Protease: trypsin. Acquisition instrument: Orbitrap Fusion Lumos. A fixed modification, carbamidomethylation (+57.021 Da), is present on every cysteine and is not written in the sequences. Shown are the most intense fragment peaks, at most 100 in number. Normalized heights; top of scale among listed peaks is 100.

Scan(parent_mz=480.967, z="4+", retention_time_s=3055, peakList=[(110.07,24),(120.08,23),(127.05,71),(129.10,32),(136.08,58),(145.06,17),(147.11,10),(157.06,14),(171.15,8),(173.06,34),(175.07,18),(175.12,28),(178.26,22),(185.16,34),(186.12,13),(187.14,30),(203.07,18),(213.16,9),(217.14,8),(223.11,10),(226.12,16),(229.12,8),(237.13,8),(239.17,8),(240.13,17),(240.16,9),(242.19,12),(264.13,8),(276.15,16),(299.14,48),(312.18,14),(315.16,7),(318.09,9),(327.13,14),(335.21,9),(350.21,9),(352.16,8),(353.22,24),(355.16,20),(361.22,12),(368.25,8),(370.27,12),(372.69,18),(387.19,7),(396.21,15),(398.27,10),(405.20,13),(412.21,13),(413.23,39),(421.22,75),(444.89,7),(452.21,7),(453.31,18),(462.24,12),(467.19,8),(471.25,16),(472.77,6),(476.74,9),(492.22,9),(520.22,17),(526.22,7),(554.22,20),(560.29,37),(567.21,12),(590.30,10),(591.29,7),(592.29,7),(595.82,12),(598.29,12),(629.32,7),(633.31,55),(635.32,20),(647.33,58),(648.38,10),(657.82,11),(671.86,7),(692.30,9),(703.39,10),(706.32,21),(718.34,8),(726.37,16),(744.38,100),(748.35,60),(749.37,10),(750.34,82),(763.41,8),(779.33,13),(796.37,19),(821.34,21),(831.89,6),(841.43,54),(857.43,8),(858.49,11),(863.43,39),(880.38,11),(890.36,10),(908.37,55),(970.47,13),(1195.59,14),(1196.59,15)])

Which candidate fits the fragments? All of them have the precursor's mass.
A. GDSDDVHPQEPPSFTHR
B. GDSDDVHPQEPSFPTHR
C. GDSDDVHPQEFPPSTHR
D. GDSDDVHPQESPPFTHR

Which one? A, GDSDDVHPQEPPSFTHR. Count the b and y ions that match: 14 for A, 12 for B, 10 for C and 11 for D.

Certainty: high, 99%
Assignments: 110.07 [imm(H)], 120.08 [imm(F)], 145.06 [a2], 173.06 [b2], 175.12 [y1], 312.18 [y2], 315.16 [y5-H2O++], 318.09 [internal DSD], 352.16 [internal DVH], 355.16 [internal PQE], 372.69 [y6++], 412.21 [y7-H2O++], 413.23 [y3], 421.22 [y7++], 444.89 [y11+++], 452.21 [internal PQEP], 462.24 [internal VHPQ], 467.19 [b9-H2O++], 476.74 [y8-H2O++], 492.22 [internal HPQE], 560.29 [y4], 598.29 [y10++], 629.32 [y5-H2O], 647.33 [y5], 657.82 [y11-H2O++], 726.37 [y6-H2O], 744.38 [y6], 841.43 [y7], 970.47 [y8], 1195.59 [y10], 1196.59 [y10 M+1]